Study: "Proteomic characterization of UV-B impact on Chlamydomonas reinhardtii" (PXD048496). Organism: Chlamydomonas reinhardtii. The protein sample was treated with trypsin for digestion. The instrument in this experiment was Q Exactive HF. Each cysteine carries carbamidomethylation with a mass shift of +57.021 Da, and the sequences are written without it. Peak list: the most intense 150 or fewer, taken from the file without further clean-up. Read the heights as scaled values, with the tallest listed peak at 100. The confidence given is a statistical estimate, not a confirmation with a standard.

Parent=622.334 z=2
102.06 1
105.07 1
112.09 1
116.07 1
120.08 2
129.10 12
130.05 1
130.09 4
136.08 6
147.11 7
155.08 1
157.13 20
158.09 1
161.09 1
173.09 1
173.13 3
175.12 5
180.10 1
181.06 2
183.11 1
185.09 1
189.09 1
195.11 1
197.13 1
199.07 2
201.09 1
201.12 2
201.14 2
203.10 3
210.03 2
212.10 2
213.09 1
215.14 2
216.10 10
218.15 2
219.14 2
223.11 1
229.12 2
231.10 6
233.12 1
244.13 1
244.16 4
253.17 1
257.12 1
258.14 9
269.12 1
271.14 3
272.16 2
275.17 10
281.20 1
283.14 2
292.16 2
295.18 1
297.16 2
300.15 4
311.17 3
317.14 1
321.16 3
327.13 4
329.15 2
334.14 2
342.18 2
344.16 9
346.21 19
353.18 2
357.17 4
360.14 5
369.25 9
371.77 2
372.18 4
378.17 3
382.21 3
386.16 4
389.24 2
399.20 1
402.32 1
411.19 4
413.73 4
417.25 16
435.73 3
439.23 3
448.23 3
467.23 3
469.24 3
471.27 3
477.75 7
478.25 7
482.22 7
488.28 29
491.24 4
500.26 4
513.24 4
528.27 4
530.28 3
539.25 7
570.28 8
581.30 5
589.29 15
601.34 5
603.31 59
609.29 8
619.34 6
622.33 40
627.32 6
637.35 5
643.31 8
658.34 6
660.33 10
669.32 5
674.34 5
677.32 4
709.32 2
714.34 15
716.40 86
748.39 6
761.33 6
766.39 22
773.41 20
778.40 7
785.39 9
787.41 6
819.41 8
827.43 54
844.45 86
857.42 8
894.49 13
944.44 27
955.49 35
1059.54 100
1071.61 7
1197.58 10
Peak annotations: 147.11 -> y1 +K, 218.15 -> y2 +A, 275.17 -> y3 +G, 346.21 -> y4 +A, 417.25 -> y5 +A, 488.28 -> y6 +A, 603.31 -> y7 +D, 716.40 -> y8 +L, 844.45 -> y9 +Q, 1059.54 -> y11 +SQ, 530.28 -> y11(2+), 272.16 -> b3 +AIS, 827.43 -> b8, 129.10 -> y1-H2O, 130.09 -> y1-NH3, 201.12 -> y2-NH3, 413.73 -> y9-H2O(2+), 955.49 -> y10-NH3, 477.75 -> y10-H2O(2+), 478.25 -> y10-NH3(2+), 382.21 -> b4-H2O, 157.13 -> a2, 244.16 -> a3, 622.33 -> parent(2+), 216.10 -> int. SQ, 229.12 -> int. LD, 257.12 -> int. QQ, 271.14 -> int. AAAG, 300.15 -> int. LDA, 329.15 -> int. DAAA, 344.16 -> int. SQQ, 357.17 -> int. QLD
Proposed peptide: AISQQLDAAAGAK
Est. probability: 0.99
Modified residues: none
Molecular formula: C52H90N16O19
Taxon: Chlamydomonas reinhardtii
Measured neutral mass: 1242.653 Da
Order not fixed by the main ion series: A1-I2
Another precursor seems to contribute: TEELLAAQQDK/2 at m/z 623.32, with 231.10 -> b2, 360.14 -> b3, 589.29 -> y5, 660.33 -> y6, 773.41 -> y7